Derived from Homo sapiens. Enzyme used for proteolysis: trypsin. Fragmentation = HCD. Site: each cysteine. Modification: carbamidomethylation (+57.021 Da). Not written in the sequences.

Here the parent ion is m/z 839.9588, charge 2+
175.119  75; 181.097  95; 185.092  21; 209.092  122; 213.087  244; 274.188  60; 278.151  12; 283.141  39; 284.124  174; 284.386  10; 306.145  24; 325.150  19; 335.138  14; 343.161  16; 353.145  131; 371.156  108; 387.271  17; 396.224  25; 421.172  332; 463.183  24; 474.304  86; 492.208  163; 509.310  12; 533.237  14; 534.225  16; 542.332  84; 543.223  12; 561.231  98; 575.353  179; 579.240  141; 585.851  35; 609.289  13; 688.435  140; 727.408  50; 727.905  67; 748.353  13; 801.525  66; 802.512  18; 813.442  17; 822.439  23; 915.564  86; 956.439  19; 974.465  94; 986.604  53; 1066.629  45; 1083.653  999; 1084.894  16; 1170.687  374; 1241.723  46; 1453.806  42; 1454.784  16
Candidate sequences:
1. QPPDASPANLLTSLVR (0.99)
Elemental formula: C73H123N21O24
Precursor error: -1.2 ppm
Share of listed intensity explained: 87%
Taxon: Homo sapiens
Observed mass: 1677.903 Da
Order not shown by the fragments: Q1-P2, P3-D4
Assigned peaks:
175.119 → y1
274.188 → y2
387.271 → y3
474.304 → y4
575.353 → y5
688.435 → y6
801.525 → y7
915.564 → y8
986.604 → y9
1083.653 → y10
542.332 → y10++
1170.687 → y11
585.851 → y11++
1241.723 → y12
1453.806 → y14
727.408 → y14++
1066.629 → y10-NH3
209.092 → b2-NH3
306.145 → b3-NH3
421.172 → b4-NH3
492.208 → b5-NH3
579.240 → b6-NH3
974.465 → b10-NH3
185.092 → internal-SP
213.087 → internal-PD
283.141 → internal-PAN
284.124 → internal-PDA
371.156 → internal-PDAS
396.224 → internal-PANL
509.310 → internal-PANLL
727.905 → y14++ isotope